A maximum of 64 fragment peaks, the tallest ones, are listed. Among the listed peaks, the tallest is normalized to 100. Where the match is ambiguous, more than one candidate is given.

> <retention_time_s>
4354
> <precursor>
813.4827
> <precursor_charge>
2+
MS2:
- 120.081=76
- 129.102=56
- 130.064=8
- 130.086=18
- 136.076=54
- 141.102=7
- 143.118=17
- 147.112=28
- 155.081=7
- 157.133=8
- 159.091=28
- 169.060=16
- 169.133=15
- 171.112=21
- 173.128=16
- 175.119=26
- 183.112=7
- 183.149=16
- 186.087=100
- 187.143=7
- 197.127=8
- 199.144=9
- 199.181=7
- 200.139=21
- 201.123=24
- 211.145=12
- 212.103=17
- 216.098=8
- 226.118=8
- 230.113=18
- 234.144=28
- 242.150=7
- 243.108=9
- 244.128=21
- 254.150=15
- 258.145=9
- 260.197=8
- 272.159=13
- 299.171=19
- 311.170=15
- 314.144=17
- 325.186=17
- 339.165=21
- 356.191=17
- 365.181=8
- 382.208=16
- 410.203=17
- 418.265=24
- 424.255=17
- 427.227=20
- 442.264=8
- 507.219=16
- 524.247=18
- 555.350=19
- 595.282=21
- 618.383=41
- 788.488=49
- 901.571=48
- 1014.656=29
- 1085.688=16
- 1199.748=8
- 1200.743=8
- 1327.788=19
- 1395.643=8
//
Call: ANLGANAILGISLAISK, 0.99
Formula: C72H128N20O22
Calculated monoisotopic mass: 1624.9512 Da
Explained intensity: 60%
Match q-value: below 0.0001
Assigned peaks: 129.102 (y1-18), 130.086 (y1-17), 143.118 (int(LG-28)), 147.112 (y1), 169.060 (b2-17), 171.112 (int(LG)), 173.128 (int(IS-28)), 183.112 (int(IS-18)), 186.087 (b2), 201.123 (int(IS)), 234.144 (y2), 242.150 (int(LGA)), 243.108 (int(GAN)), 254.150 (int(SLA-18)), 258.145 (int(GIS)), 272.159 (int(SLA)), 299.171 (b3), 314.144 (int(GANA)), 339.165 (b4-17), 356.191 (b4), 410.203 (b5-17), 418.265 (y4), 427.227 (b5), 524.247 (b6-17), 595.282 (b7-17), 618.383 (y6), 788.488 (y8), 901.571 (y9), 1014.656 (y10), 1085.688 (y11), 1199.748 (y12), 1200.743 (y12 iso1), 1327.788 (y14)

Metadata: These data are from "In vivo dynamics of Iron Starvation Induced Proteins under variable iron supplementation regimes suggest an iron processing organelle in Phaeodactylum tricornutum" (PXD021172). Species of origin: Phaeodactylum tricornutum. Experimental condition: material: cells. Cleavage enzyme: trypsin. Instrument for these spectra: Q Exactive Plus.